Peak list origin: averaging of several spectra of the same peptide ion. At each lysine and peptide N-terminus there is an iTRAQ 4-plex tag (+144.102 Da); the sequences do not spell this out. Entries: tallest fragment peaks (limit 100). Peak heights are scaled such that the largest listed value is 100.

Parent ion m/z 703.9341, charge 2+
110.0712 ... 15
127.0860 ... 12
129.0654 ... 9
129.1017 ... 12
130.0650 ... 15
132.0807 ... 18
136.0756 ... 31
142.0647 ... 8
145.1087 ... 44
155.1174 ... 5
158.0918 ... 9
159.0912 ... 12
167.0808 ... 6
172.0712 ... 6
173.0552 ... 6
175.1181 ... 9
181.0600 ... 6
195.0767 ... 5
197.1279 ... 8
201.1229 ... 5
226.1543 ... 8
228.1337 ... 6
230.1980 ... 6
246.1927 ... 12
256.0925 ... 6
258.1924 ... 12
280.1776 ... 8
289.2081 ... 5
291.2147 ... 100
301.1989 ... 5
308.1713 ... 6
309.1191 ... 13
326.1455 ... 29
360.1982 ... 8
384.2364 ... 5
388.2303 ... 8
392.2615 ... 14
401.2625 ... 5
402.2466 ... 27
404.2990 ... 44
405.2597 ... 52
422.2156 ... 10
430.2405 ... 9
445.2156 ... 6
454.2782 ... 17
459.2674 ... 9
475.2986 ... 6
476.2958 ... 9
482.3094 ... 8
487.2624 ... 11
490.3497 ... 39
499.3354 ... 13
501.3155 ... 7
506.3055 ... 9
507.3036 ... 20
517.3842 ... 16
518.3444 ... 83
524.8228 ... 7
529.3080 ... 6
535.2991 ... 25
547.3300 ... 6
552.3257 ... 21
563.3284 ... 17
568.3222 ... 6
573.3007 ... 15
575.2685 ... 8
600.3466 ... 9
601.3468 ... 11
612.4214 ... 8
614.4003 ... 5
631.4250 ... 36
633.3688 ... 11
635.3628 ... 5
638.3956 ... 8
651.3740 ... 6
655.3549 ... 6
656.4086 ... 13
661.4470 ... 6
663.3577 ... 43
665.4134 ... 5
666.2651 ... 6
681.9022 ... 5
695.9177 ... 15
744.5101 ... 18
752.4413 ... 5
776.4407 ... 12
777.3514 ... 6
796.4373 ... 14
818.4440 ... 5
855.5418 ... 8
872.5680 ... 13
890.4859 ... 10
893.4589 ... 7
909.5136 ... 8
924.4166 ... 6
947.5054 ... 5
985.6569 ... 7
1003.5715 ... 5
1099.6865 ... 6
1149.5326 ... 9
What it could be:
  YNLQINLLK [99%]
Calculated mass: 1405.8537 Da | Explained intensity: 35% | Bonds covered: 8 of 8 | Stretches of unproven order: none
Peak labels:
immonium Y: 136.0756
intact tag: 145.1087
a1: 280.1776
y1: 291.2147
b1: 308.1713
y2: 404.2990
b2: 422.2156
a3: 507.3036
y3: 517.3842
b3: 535.2991
y4-NH3: 614.4003
y4: 631.4250
a4: 635.3628
b4: 663.3577
y5: 744.5101
b5: 776.4407
y6-NH3: 855.5418
y6: 872.5680
b6: 890.4859
y7: 985.6569
b7: 1003.5715
y8: 1099.6865

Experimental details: Taxonomy: Plasmodium falciparum. Fragmentation | HCD.